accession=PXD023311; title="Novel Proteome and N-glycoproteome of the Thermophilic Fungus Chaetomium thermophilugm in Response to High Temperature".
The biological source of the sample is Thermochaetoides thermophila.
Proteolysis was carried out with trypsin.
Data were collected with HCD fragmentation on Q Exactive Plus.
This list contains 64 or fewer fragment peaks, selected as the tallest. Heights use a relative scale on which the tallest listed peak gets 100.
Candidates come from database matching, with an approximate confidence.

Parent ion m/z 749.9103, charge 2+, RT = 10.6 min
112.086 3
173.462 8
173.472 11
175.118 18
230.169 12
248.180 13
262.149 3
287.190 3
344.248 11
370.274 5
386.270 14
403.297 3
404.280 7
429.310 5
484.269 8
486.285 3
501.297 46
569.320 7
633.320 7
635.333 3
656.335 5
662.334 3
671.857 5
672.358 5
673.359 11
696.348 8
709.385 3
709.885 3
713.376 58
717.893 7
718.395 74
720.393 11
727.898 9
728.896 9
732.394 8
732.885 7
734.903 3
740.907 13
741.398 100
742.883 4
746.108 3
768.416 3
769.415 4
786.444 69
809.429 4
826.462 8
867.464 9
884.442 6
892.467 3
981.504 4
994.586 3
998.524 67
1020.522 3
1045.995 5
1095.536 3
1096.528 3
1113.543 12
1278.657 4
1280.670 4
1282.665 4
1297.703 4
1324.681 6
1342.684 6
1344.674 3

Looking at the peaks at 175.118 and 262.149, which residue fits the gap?
Observed difference: 87.031. Matching residue: serine (S). Residue mass: 87.032.

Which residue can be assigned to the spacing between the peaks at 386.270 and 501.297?
Delta = 115.027; match: aspartate (D) (residue mass 115.027).

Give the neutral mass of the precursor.
With 1.00728 as the proton mass, (m/z − 1.00728) × 2 = 1497.806 Da.

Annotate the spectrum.
y1 +R 175.118; y2 +S 262.149; y6 673.359; y7 +I 786.444; y9 +PD 998.524; y10 +D 1113.543; b1 +(tmt)-R 386.270; b2 +D 501.297; b4 +PD 713.376; b5 +I 826.462; y6-NH3 656.335; y7-NH3 769.415; y8-NH3 884.442; y9-NH3 981.504; y10-H2O 1095.536; y10-NH3 1096.528; b2-NH3 484.269; b4-NH3 696.348; b5-NH3 809.429; precursor-H2O++ 740.907; precursor-NH3++ 741.398; imm R-NH3 112.086; tag ion 230.169

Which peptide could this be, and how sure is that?
(tmt)-RDPDIPVNTSR
Match confidence: near certain, 99%
Other contenders: none

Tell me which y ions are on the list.
y1, y2, y6, y7, y9 and y10.

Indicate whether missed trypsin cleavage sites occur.
n = 1; after R1.

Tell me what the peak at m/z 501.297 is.
Peak at m/z 501.297, assigned b2: the first 2 residues (RD), charge 1+.